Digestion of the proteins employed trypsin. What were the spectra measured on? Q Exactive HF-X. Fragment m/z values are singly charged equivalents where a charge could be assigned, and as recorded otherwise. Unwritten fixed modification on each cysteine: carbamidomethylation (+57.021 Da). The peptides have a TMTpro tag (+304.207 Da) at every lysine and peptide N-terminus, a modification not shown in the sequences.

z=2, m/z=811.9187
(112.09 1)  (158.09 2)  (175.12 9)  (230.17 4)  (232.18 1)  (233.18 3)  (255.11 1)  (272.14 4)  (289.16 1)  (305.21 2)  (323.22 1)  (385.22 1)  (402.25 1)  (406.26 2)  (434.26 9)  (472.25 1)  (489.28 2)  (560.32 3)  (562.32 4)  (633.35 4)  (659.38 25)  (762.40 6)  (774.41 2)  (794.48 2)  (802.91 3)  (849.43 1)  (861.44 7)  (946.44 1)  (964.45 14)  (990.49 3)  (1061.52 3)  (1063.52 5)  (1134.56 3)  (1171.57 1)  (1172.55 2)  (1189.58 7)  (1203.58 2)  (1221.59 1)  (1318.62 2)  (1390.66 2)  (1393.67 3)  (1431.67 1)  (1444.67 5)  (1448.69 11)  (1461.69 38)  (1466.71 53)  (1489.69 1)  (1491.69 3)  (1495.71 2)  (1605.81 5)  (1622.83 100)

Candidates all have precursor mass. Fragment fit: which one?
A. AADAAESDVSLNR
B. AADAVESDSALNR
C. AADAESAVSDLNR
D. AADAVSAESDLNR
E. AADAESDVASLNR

The answer is E.

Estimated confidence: 0.99
What each peak is: 175.12 [y1]; 289.16 [y2]; 402.25 [y3]; 489.28 [y4]; 560.32 [y5]; 659.38 [y6]; 774.41 [y7]; 861.44 [y8]; 990.49 [y9]; 1061.52 [y10]; 562.32 [b3]; 633.35 [b4]; 762.40 [b5]; 849.43 [b6]; 964.45 [b7]; 1063.52 [b8]; 1134.56 [b9]; 1221.59 [b10]; 158.09 [y1-NH3]; 272.14 [y2-NH3]; 385.22 [y3-NH3]; 472.25 [y4-NH3]; 946.44 [b7-H2O]; 1203.58 [b10-H2O]; 802.91 [parent-H2O 2+]; 1622.83 [parent]; 112.09 [Imm-R-NH3]; 305.21 [whole tag]